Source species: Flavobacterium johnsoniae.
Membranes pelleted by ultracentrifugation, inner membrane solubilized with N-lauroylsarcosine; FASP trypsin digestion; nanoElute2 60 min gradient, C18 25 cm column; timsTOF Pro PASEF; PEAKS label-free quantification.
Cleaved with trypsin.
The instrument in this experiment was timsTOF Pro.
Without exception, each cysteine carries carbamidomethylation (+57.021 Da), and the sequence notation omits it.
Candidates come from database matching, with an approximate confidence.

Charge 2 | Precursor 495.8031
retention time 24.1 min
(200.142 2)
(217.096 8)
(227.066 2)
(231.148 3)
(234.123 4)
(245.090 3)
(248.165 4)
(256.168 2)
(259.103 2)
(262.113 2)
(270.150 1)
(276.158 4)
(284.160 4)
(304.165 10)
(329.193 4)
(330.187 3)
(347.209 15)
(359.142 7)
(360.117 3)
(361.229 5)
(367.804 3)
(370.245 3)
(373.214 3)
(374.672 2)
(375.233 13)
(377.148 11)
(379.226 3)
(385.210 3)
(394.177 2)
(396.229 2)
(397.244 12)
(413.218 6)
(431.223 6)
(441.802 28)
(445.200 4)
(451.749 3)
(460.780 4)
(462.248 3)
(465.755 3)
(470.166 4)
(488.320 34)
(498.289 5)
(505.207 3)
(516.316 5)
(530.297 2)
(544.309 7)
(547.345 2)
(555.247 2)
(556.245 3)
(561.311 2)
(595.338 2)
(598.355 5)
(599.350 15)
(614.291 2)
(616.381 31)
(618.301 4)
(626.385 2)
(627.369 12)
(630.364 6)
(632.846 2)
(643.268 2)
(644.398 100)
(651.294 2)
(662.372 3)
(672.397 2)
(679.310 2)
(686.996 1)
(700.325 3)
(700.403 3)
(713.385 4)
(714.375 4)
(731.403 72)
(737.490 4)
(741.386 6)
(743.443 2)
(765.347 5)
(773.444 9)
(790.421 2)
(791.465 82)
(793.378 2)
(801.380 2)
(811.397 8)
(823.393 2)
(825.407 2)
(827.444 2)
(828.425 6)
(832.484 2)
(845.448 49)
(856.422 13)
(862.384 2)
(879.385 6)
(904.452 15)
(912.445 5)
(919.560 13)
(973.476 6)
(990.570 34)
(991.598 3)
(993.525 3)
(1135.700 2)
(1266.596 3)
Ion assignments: 248.165 (y2), 547.345 (y5), 644.398 (y6), 791.465 (y7), 396.229 (y7++), 919.560 (y8), 200.142 (b2), 347.209 (b3), 630.364 (b6), 743.443 (b7), 626.385 (y6-H2O), 627.369 (y6-NH3), 773.444 (y7-H2O), 329.193 (b3-H2O), 330.187 (b3-NH3), 284.160 (PSV internal), 397.244 (PSVI internal), 498.289 (PSVIT internal)
Ranking:
1. AKFPSVITK: very high, 99%
Mods: none
Matched intensity: 33%
Backbone bonds with an ion: 6 of 8
From protein: Uncharacterized oxidoreductase (SAMN05444388_10733, A0A1M5QHU1)
Protein positions: 47-55
Observed mass: 989.592 Da
Apparently also in the isolation window: FNDQLVTR [z=2] - 375.233 (y3), 377.148 (b3), 488.320 (y4), 505.207 (b4), 616.381 (y5), 731.403 (y6), 845.448 (y7)